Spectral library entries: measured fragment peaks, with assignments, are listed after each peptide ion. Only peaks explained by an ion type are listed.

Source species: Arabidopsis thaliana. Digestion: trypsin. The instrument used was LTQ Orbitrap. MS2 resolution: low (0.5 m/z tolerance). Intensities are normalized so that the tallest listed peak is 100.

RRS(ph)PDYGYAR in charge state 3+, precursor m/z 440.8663
- 191.65, 17 [b3-H3PO4++]
- 297.69, 19 [b5-H3PO4++]
- 346.80, 96 [b5++]
- 382.28, 24 [b3-H3PO4]
- 383.32, 4 [b3-H3PO4 M+1]
- 408.37, 100 [precursor-H3PO4+++]
- 421.34, 47 [y7++]
- 428.14, 12 [b6++]
- 466.28, 12 [y4]
- 467.44, 3 [y4 M+1]
- 480.12, 6 [b3]
- 538.45, 2 [b8++]
- 629.29, 51 [y5]
- 630.37, 12 [y5 M+1]
- 823.34, 3 [y7-H2O]
- 824.20, 2 [y7-H2O M+1]
- 841.41, 15 [y7]
- 842.43, 4 [y7 M+1]
Posterior probability: 0.99

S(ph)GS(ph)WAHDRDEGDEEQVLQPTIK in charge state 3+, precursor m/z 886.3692
- 458.37, 6 [y4]
- 699.38, 5 [y6]
- 753.04, 2 [b13-H3PO4++]
- 817.27, 3 [b14-H3PO4++]
- 853.98, 100 [precursor-H3PO4+++]
- 926.52, 2 [y8]
- 931.01, 9 [b16-H3PO4++]
- 979.96, 5 [b16++]
- 987.64, 7 [b17-H3PO4++]
- 1036.40, 3 [b17++]
- 1040.71, 2 [y18++]
- 1051.62, 9 [b18-H3PO4++]
- 1100.66, 11 [b18++]
- 1133.56, 2 [y19++]
Posterior probability: 0.99

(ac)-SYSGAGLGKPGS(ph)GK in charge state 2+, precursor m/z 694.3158
- 525.27, 4 [y5]
- 565.25, 3 [b6]
- 645.52, 100 [precursor-H3PO4++]
- 782.40, 1 [y9-H3PO4]
- 1086.55, 1 [b12-H3PO4]
Posterior probability: 0.99